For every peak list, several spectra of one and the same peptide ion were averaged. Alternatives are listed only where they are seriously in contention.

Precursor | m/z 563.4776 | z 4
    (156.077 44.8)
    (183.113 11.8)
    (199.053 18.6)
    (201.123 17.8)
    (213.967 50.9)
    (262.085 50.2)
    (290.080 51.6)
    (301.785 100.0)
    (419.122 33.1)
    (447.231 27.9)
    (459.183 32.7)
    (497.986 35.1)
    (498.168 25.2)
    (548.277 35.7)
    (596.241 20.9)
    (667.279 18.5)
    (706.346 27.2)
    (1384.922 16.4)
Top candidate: C[+57.0215]EEVGC[+57.0215]QNHGNAEVAHSESH
Assignment confidence: strong
Chemical formula: C87H131N31O36S2 | Share of listed intensity explained: 41% | Bond coverage: 6 of 19 | Residues the ladder does not order: C1-E2, V4-V14, S17-S19
Ions assigned: {"156.08": "y(1)", "262.09": "a(2)", "290.08": "b(2)", "419.12": "b(3)", "459.18": "y(4)", "596.24": "y(5)", "667.28": "y(6)"}

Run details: Species sampled: Escherichia coli. How were the ions fragmented? By HCD.